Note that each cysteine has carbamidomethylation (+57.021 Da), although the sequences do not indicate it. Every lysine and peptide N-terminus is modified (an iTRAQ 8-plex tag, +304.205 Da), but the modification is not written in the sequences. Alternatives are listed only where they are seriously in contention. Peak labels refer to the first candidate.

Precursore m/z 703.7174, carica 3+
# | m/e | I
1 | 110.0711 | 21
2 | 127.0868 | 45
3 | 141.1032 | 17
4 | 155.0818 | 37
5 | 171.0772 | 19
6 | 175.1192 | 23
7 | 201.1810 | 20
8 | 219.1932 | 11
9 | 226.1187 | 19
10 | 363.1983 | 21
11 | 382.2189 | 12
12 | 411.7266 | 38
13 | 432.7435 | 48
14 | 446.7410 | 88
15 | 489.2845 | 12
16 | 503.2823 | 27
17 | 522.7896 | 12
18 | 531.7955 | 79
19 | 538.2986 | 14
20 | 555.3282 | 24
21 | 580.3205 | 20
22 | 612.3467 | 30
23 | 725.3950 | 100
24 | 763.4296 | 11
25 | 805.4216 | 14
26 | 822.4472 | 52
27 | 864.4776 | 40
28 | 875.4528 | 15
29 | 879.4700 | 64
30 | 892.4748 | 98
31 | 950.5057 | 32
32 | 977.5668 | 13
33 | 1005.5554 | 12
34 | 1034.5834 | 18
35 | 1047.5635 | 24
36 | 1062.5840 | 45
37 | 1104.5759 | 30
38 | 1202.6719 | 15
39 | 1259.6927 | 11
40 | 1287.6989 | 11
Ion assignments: {"int. GP-CO": 127.0868, "int. GP": 155.0818, "int. P[+15.9949]G": 171.0772, "y_1": 175.1192, "int. GPA": 226.1187, "y_7(2+)": 363.1983, "b_5(2+)": 382.2189, "y_8(2+)": 411.7266, "b_6(2+)": 446.7410, "b_7(2+)": 503.2823, "b_8-H2O(2+)": 522.7896, "b_8(2+)": 531.7955, "y_5-NH3": 538.2986, "y_5": 555.3282, "b_9(2+)": 580.3205, "y_6": 612.3467, "y_7": 725.3950, "b_5": 763.4296, "y_8-NH3": 805.4216, "y_8": 822.4472, "a_6": 864.4776, "b_6-NH3": 875.4528, "y_9": 879.4700, "b_6": 892.4748, "y_10": 950.5057, "a_7": 977.5668, "b_7": 1005.5554, "a_8": 1034.5834, "y_11": 1047.5635, "b_8": 1062.5840, "y_12": 1104.5759, "a_11": 1259.6927, "b_11": 1287.6989}
Interpretation: RGSTGEIGPAGPP[+15.9949]GPP[+15.9949]GLR (70%); else none of these (30%)
Observed mass: 2108.130 Da

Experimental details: The material is from Capra hircus. Conditions of this sample: strain: Anhui white goat; material: ovary; itraq mix: prepubertal and pubertal ovaries. Digestion protease: trypsin. Measurements were performed with Q Exactive HF as the instrument.